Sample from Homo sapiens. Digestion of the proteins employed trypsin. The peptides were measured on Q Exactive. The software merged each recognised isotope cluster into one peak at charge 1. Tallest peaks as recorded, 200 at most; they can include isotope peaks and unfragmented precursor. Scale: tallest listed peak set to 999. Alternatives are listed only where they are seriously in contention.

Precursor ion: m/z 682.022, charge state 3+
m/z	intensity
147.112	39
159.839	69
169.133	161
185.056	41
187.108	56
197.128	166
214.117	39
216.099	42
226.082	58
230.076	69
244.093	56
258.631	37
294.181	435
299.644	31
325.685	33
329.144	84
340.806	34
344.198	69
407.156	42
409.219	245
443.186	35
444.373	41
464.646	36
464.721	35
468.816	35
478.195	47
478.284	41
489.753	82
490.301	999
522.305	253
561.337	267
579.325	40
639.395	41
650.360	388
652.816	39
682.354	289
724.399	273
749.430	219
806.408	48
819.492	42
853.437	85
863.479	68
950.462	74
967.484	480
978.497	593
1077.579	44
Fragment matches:
147.11 → y1
294.18 → y2
197.13 → y3++
490.30 → y4
561.34 → y5
724.40 → y6
853.44 → y7
967.48 → y8
409.22 → b4
522.31 → b5
650.36 → b6
325.69 → b6++
749.43 → b7
863.48 → b8
978.50 → b9
489.75 → b9++
1077.58 → b10
950.46 → y8-NH3
214.12 → int(VN)
216.10 → int(NE-CO)
226.08 → int(NE-H2O)
230.08 → int(ND)
244.09 → int(NE)
329.14 → int(VND)
344.20 → int(PVF)
407.16 → int(NEY)
443.19 → int(NDVN)
478.20 → int(NEYA)
Best candidate: ATVHIQVNDVNEYAPVFK, firm
Formula: C93H142N24O28
Intensity explained: 83%
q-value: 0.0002
Protein match: Calsyntenin-1 (CLSTN1, O94985)
Protein's organism: Homo sapiens
Order not fixed by the main ion series: A1-H4